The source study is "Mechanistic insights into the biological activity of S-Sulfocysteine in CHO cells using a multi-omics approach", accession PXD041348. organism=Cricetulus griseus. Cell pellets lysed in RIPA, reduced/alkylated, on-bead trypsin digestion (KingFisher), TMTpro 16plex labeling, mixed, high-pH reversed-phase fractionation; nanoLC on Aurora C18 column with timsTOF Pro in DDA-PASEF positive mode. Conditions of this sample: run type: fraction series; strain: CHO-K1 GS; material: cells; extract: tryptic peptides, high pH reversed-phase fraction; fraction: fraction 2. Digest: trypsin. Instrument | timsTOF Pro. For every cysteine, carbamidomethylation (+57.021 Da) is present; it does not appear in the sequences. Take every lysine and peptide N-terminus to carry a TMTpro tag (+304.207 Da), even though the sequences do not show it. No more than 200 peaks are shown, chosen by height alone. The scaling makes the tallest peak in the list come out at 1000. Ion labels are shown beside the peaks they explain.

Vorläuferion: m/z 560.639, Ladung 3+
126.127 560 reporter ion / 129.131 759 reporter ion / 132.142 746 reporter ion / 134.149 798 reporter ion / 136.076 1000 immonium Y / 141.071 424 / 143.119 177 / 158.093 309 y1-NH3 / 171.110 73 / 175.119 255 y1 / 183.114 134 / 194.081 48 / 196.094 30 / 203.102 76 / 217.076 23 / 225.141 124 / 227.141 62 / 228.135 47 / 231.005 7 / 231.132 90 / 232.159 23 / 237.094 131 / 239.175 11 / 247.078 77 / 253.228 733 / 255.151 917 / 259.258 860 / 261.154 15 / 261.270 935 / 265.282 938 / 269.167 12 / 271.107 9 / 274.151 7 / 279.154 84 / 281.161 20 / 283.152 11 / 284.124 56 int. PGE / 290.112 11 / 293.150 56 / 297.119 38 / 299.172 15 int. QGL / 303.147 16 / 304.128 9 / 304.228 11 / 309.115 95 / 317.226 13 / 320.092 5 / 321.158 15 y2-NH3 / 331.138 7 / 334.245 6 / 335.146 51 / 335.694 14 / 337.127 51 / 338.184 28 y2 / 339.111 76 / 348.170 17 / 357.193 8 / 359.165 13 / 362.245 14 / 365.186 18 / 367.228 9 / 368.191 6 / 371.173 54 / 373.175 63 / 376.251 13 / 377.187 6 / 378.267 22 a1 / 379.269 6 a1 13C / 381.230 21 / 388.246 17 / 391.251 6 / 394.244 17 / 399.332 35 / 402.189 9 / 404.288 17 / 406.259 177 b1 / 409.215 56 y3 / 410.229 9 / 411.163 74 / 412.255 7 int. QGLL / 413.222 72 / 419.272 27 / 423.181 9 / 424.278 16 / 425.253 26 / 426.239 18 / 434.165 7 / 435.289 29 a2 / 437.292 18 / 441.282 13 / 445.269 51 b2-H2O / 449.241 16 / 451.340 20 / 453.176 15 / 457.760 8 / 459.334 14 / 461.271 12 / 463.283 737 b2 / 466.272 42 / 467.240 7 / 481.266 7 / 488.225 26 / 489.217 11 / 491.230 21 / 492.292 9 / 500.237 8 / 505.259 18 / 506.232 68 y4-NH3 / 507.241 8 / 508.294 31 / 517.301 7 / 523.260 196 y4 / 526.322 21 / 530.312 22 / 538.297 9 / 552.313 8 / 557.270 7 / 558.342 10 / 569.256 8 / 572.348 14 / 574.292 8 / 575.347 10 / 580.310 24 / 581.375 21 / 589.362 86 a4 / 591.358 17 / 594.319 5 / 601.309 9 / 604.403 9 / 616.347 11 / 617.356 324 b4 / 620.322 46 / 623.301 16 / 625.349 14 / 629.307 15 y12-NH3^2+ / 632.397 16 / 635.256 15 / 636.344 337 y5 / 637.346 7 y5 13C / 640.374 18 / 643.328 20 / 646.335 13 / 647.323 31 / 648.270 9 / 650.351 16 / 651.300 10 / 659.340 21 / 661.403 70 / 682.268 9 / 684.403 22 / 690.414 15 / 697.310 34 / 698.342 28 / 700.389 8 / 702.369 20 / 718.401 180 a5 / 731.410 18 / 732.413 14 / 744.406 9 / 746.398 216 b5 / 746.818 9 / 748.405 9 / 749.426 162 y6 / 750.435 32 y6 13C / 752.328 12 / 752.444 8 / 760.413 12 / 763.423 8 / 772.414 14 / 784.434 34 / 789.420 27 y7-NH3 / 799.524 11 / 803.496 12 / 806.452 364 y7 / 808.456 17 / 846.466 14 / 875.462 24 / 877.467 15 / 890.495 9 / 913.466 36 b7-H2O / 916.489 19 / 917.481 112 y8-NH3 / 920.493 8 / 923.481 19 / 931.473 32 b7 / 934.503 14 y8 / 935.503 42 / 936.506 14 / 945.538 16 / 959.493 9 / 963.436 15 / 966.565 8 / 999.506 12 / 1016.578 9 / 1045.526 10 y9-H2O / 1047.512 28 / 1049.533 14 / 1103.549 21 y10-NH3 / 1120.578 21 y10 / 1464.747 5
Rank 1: TGPGEQGLLNAYR, 0.99
Formula: C67[13C]7H119N19[15N]2O23
Monoisotopic mass: 1678.8963 Da
Bond coverage: 12 of 12
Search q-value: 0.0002
Neutral mass: 1678.895 Da